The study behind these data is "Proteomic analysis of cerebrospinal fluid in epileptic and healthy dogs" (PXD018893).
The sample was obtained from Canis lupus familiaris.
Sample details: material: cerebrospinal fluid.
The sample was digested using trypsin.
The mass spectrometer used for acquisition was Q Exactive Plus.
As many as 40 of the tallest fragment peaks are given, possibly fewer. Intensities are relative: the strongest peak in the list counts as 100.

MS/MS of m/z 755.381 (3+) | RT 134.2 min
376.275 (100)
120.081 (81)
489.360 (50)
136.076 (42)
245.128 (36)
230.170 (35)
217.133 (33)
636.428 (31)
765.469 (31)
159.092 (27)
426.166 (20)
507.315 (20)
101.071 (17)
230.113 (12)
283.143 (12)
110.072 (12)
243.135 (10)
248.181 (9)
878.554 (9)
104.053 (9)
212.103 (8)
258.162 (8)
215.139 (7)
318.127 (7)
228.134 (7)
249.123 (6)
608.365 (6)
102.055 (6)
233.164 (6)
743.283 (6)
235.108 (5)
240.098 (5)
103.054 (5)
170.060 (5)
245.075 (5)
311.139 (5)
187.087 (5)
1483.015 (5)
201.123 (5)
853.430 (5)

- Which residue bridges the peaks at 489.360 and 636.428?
  The spacing of 147.068 matches phenylalanine (F), whose residue mass is 147.068.

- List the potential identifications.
  YFDMWGGDVAPFIEFLK(tmt) 0.99

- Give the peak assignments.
  102.055	imm. E
104.053	imm. M
120.081	imm. F
136.076	imm. Y
159.092	imm. W
215.139	internal IE-CO
217.133	internal PF-CO
230.170	cleaved tag
243.135	internal IE
245.128	internal PF
283.143	a2
311.139	b2
318.127	internal MW
376.275	y1
426.166	b3
489.360	y2
636.428	y3
743.283	b5
765.469	y4
878.554	y5

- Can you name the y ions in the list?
  y1, y2, y3, y4 and y5.